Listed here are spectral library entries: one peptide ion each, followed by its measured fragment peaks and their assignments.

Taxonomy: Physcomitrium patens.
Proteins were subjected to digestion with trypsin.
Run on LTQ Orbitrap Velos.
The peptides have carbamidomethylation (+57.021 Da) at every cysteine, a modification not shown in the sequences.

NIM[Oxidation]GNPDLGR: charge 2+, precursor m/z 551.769
mass=175.119 | y=10 | assignment=y1;
mass=195.155 | y=14;
mass=200.139 | y=92 | assignment=a2;
mass=228.134 | y=20 | assignment=b2;
mass=279.156 | y=12 | assignment=y5²⁺;
mass=311.172 | y=14 | assignment=b3-CH4SO;
mass=319.107 | y=16 | assignment=internal M[Oxidation]GN;
mass=345.224 | y=101 | assignment=y3;
mass=375.170 | y=25 | assignment=b3;
mass=406.207 | y=18;
mass=447.231 | y=54;
mass=467.740 | y=32;
mass=557.304 | y=362 | assignment=y5;
mass=562.258 | y=38;
mass=671.347 | y=82 | assignment=y6;
mass=675.341 | y=57;
mass=728.368 | y=645 | assignment=y7;
mass=784.382 | y=74;
mass=797.450 | y=112;
mass=811.406 | y=670 | assignment=y8-CH4SO;
mass=858.387 | y=28;
mass=875.403 | y=777 | assignment=y8;
mass=878.418 | y=109;
mass=978.462 | y=999;
mass=997.543 | y=324;
mass=1099.551 | y=50
Est. probability: 99%

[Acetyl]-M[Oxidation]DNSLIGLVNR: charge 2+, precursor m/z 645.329
mass=170.118 | y=67;
mass=190.053 | y=51 | assignment=b1;
mass=404.229 | y=380;
mass=419.123 | y=65 | assignment=b3;
mass=429.161 | y=91;
mass=459.268 | y=139;
mass=488.145 | y=128 | assignment=b4-H2O;
mass=506.154 | y=120 | assignment=b4;
mass=558.337 | y=385 | assignment=y5;
mass=572.357 | y=58;
mass=599.055 | y=91;
mass=601.230 | y=121 | assignment=b5-H2O;
mass=619.236 | y=76 | assignment=b5;
mass=625.017 | y=60;
mass=629.374 | y=472;
mass=632.407 | y=177;
mass=632.735 | y=160;
mass=636.367 | y=156;
mass=649.329 | y=155;
mass=649.620 | y=56;
mass=660.756 | y=62;
mass=670.094 | y=147;
mass=671.418 | y=353 | assignment=y6;
mass=700.415 | y=268;
mass=707.450 | y=82;
mass=707.785 | y=99;
mass=708.125 | y=62;
mass=713.106 | y=286;
mass=713.443 | y=440;
mass=748.405 | y=281;
mass=756.122 | y=217;
mass=756.457 | y=248;
mass=756.808 | y=120;
mass=761.796 | y=80;
mass=778.762 | y=56;
mass=784.508 | y=179 | assignment=y7;
mass=798.819 | y=66;
mass=799.148 | y=105;
mass=805.716 | y=54;
mass=828.476 | y=70;
mass=854.548 | y=53;
mass=871.542 | y=289 | assignment=y8;
mass=897.595 | y=69;
mass=898.063 | y=106;
mass=918.514 | y=192;
mass=926.073 | y=80;
mass=948.097 | y=103;
mass=967.871 | y=76;
mass=995.584 | y=94;
mass=1083.585 | y=228 | assignment=y10-NH3;
mass=1100.604 | y=658 | assignment=y10;
mass=1115.509 | y=90;
mass=1118.635 | y=278;
mass=1138.270 | y=73;
mass=1205.668 | y=157;
mass=1252.444 | y=232;
mass=1269.744 | y=914;
mass=1286.847 | y=768;
mass=1288.373 | y=999;
mass=1288.798 | y=150;
mass=1305.747 | y=122;
mass=2008.265 | y=202;
mass=2137.307 | y=272;
mass=2266.321 | y=229
Est. probability: 99%

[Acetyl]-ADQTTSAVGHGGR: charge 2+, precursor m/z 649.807
mass=229.081 | y=39 | assignment=b2;
mass=244.092 | y=63 | assignment=internal DQ;
mass=246.107 | y=27;
mass=289.161 | y=46 | assignment=y3;
mass=327.126 | y=14 | assignment=internal DQT-H2O;
mass=345.141 | y=10 | assignment=internal DQT;
mass=357.140 | y=50 | assignment=b3;
mass=411.175 | y=11;
mass=426.219 | y=39 | assignment=y4;
mass=440.176 | y=61 | assignment=b4-H2O;
mass=453.727 | y=10;
mass=458.186 | y=72 | assignment=b4;
mass=466.212 | y=14 | assignment=y5-NH3;
mass=483.240 | y=281 | assignment=y5;
mass=513.228 | y=11;
mass=523.207 | y=35;
mass=541.222 | y=92 | assignment=b5-H2O;
mass=582.308 | y=251 | assignment=y6;
mass=610.242 | y=43;
mass=628.252 | y=31 | assignment=b6-H2O;
mass=636.311 | y=11;
mass=653.345 | y=256 | assignment=y7;
mass=681.282 | y=24;
mass=699.292 | y=42 | assignment=b7-H2O;
mass=722.360 | y=26 | assignment=y8-H2O;
mass=740.377 | y=661 | assignment=y8;
mass=797.397 | y=13;
mass=816.388 | y=12;
mass=823.409 | y=64 | assignment=y9-H2O;
mass=841.424 | y=999 | assignment=y9;
mass=892.531 | y=13;
mass=898.468 | y=12;
mass=906.440 | y=50;
mass=924.459 | y=68 | assignment=y10-H2O;
mass=942.471 | y=852 | assignment=y10;
mass=1025.315 | y=23;
mass=1034.512 | y=36;
mass=1053.499 | y=72;
mass=1053.509 | y=69 | assignment=y11-NH3;
mass=1070.532 | y=52 | assignment=y11;
mass=1167.526 | y=13;
mass=1185.509 | y=32;
mass=1205.537 | y=39;
mass=1262.577 | y=45;
mass=1280.590 | y=54;
mass=1297.589 | y=110
Est. probability: 99%